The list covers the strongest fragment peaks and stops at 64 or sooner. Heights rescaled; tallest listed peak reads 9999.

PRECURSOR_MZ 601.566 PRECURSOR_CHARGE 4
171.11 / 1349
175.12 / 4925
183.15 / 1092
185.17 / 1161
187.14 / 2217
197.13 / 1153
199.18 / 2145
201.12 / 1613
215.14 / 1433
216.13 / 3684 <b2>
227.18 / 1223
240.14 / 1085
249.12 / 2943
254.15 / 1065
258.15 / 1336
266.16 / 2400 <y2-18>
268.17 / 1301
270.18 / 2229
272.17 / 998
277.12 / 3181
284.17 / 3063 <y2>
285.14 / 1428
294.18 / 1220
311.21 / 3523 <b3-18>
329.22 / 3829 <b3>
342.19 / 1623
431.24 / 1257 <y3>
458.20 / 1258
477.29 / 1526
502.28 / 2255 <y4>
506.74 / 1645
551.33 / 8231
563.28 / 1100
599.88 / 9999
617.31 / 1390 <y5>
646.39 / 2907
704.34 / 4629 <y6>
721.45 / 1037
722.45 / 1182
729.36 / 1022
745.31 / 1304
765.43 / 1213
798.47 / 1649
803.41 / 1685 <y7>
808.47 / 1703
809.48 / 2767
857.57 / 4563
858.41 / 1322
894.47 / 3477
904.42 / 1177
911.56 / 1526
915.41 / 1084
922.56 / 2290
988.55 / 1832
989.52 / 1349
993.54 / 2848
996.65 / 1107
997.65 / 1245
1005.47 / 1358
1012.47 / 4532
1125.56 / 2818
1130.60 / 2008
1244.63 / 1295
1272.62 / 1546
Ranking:
1. SKLPGITADGREDLFVSDAFHK 90%
Calculated mass: 2402.2230 Da
Bonds covered: 8 of 21
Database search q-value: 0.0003
Organism: Cavia porcellus
Order taken from the database: S1-K2, P4-F15, H21-K22

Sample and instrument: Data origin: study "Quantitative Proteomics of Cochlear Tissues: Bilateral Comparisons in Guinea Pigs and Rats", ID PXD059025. The study's record names Rattus norvegicus and Cavia porcellus. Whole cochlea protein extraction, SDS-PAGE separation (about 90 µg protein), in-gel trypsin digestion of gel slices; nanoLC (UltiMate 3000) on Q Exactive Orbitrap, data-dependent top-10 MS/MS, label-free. Conditions of this sample: run type: fraction series; material: cochlea (whole tissue); health: healthy; extract: SDS-PAGE in-gel trypsin digest; fraction: gel slice 4. Proteins were proteolysed with trypsin. Mass spectrometer: Q Exactive. Fragmentation method: HCD.